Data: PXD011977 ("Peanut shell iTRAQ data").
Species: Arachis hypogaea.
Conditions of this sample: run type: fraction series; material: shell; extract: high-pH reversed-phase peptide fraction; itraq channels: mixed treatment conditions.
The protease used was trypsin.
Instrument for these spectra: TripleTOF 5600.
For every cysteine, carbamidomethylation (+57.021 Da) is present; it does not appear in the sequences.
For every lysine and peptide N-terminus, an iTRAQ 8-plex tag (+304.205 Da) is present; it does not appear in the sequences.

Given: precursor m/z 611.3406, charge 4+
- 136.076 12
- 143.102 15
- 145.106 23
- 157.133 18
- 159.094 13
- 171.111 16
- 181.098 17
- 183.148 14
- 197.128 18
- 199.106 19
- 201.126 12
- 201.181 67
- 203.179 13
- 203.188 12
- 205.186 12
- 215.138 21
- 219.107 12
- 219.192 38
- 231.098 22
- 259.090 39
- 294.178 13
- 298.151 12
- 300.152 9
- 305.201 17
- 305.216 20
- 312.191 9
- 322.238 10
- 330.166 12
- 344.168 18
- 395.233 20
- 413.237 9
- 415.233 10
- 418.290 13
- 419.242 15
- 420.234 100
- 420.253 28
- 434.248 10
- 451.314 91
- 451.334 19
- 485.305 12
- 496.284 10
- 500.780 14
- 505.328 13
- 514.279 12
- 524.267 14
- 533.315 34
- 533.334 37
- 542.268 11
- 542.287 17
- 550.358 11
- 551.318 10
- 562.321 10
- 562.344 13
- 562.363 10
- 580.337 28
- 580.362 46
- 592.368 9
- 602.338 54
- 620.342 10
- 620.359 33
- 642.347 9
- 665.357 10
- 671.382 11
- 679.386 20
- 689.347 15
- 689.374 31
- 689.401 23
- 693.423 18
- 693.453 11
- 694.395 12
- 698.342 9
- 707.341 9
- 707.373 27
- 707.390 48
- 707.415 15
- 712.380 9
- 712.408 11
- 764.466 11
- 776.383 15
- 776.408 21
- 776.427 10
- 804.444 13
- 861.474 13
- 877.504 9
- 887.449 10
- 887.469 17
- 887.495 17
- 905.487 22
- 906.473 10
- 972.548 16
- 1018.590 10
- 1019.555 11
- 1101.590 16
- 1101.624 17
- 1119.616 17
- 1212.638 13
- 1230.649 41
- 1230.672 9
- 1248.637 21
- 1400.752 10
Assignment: DLSSPTLTEVAIFAIEK
Chance of being right: 99%
PTMs: only the fixed ones | Elemental formula: C97[13C]14H184N24[15N]2O34 | Theoretical neutral mass: 2441.3879 Da | Explained intensity: 37% | Neutral mass: 2441.333 Da | Residues whose order the peaks leave open: E9-A14
Ions assigned: 305.216 -> whole tag, 312.191 -> int(PTL), 330.166 -> int(TEV), 413.237 -> int(PTLT), 420.234 -> b1, 451.314 -> y1, 505.328 -> a2, 533.315 -> b2, 542.287 -> int(PTLTE), 562.344 -> y2-H2O, 580.362 -> y2, 592.368 -> a3, 602.338 -> b3-H2O, 620.359 -> b3, 689.374 -> b4-H2O, 693.453 -> y3, 707.390 -> b4, 804.444 -> b5, 887.469 -> b6-H2O, 905.487 -> b6, 1018.590 -> b7, 1101.624 -> b8-H2O, 1119.616 -> b8, 1230.649 -> b9-H2O, 1400.752 -> b11-H2O